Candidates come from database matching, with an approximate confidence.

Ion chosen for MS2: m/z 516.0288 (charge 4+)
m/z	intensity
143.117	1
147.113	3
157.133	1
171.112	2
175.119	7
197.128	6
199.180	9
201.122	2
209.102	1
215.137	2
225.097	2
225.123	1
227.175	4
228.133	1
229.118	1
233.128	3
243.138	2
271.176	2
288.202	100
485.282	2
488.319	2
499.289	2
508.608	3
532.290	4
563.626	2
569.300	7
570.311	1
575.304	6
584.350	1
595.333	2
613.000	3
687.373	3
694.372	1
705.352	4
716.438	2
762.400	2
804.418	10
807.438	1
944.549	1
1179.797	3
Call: [-17.0265]-QLIEAHEQGKDIDLNKVK (prob. 90%)
Chemical formula: C90H149N25O30
Calculated mass: 2060.0902 Da
Share of listed intensity explained: 16%
Cleavages seen: 8 of 17
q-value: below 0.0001
Protein: Elongator complex protein 3 (ELP3, Q9H9T3)
Peak annotations:
143.117	1	?
147.113	3	y1+
157.133	1	?
171.112	2	?
175.119	7	?
197.128	6	a2+
199.180	9	?
201.122	2	?
209.102	1	?
215.137	2	?
225.097	2	?
225.123	1	b2+
227.175	4	?
228.133	1	?
229.118	1	?
233.128	3	?
243.138	2	?
271.176	2	?
288.202	100	?
485.282	2	?
488.319	2	y4+
499.289	2	?
508.608	3	y13+++
532.290	4	y14+++
563.626	2	?
569.300	7	?
570.311	1	?
575.304	6	y15+++
584.350	1	?
595.333	2	?
613.000	3	y16+++
687.373	3	?
694.372	1	?
705.352	4	?
716.438	2	y6+
762.400	2	y13++
804.418	10	?
807.438	1	?
944.549	1	y8+
1179.797	3	?

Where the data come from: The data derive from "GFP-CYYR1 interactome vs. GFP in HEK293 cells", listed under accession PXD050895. The sample was sourced from Homo sapiens. The proteins underwent trypsin digestion. The spectra come from Q Exactive HF-X, and fragmentation was by HCD.